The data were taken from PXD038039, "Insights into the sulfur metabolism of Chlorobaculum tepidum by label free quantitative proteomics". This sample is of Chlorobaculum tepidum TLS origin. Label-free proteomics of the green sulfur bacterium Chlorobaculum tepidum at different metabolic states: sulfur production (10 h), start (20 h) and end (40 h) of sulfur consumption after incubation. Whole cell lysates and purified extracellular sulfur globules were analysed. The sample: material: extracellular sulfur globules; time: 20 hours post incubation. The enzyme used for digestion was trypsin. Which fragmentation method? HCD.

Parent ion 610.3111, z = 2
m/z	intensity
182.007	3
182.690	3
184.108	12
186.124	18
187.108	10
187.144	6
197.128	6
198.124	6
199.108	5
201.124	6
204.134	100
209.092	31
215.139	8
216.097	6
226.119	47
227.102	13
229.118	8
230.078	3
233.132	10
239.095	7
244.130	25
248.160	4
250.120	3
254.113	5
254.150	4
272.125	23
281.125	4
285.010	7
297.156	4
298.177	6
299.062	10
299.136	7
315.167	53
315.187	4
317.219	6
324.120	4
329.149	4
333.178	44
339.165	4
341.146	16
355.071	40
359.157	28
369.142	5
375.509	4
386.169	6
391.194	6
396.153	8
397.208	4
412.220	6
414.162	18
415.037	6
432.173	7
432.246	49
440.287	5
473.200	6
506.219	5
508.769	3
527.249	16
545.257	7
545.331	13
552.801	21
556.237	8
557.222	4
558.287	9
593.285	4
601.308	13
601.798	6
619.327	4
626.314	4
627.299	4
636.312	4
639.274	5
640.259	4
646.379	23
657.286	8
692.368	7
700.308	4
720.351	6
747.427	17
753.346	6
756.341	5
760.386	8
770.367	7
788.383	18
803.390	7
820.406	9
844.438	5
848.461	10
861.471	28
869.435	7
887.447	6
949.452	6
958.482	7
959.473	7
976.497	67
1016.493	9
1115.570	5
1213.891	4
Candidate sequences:
1. DKDNTTIVEGK - very strong
Molecular formula: C50H86N14O21 | Calculated mass: 1218.6092 Da | Precursor error: -1.3 ppm | Explained intensity: 64% | Species: Chlorobaculum tepidum | Observed mass: 1218.608 Da | Specificity: one end was not made by the enzyme
Peak labels:
y2+ 204.134
y3+ 333.178
y4+ 432.246
y5+ 545.331
y6+ 646.379
y7+ 747.427
y8+ 861.471
y9+ 976.497
y10++ 552.801
b2+ 244.130
b3+ 359.157
b4+ 473.200
b7+ 788.383
b8+ 887.447
b9+ 1016.493
y2-H2O+ 186.124
y2-NH3+ 187.108
y3-H2O+ 315.167
y8-NH3+ 844.438
y9-H2O+ 958.482
y9-NH3+ 959.473
b2-H2O+ 226.119
b2-NH3+ 227.102
b3-H2O+ 341.146
b5-H2O+ 556.237
b5-NH3+ 557.222
b6-H2O+ 657.286
b6-H2O++ 329.149
b7-H2O+ 770.367
b8-H2O+ 869.435
a7+ 760.386
parent-H2O++ 601.308
parent-NH3++ 601.798
int(TI-CO) 187.144
int(TI-H2O) 197.128
int(VE-CO) 201.124
int(TI) 215.139
int(NT) 216.097
int(VE) 229.118
int(DN) 230.078
int(DNTT) 432.173